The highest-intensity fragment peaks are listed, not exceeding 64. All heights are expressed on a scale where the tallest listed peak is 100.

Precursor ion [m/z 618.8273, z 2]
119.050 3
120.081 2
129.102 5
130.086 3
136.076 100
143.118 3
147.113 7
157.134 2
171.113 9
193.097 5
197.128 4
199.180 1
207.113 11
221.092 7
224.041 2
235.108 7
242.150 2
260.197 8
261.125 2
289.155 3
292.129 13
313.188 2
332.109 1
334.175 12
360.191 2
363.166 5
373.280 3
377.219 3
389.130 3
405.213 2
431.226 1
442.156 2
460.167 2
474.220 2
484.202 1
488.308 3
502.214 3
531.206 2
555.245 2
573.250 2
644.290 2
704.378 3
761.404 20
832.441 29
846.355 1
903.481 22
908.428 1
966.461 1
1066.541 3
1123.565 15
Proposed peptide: IGYAAGSEDIIK, 99%
Formula: C55H89N13O19 | Theoretical neutral mass: 1235.6398 Da | Precursor mass error: +0.2 ppm | Share of listed intensity explained: 87% | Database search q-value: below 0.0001 | Protein match: Aspartate aminotransferase (aspB, P53001) | Order not shown by the fragments: S7-E8
Peak annotations: 147.113 y1+ | 260.197 y2+ | 373.280 y3+ | 488.308 y4+ | 704.378 y6+ | 761.404 y7+ | 832.441 y8+ | 903.481 y9+ | 1066.541 y10+ | 1123.565 y11+ | 171.113 b2+ | 334.175 b3+ | 405.213 b4+ | 129.102 y1-H2O+ | 130.086 y1-NH3+ | 846.355 b9-H2O+ | 143.118 a2+ | 377.219 a4+ | 193.097 int(GY-CO) | 207.113 int(YA-CO) | 221.092 int(GY) | 235.108 int(YA) | 292.129 int(GYA) | 332.109 int(SED) | 363.166 int(GYAA) | 389.130 int(GSED) | 136.076 Imm-Y

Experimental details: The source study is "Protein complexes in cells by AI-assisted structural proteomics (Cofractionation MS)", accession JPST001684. The biological source of the sample is Bacillus subtilis subsp. subtilis str. 168. The sample: strain: 168. Digested with trypsin. Instrument for these spectra: Q Exactive.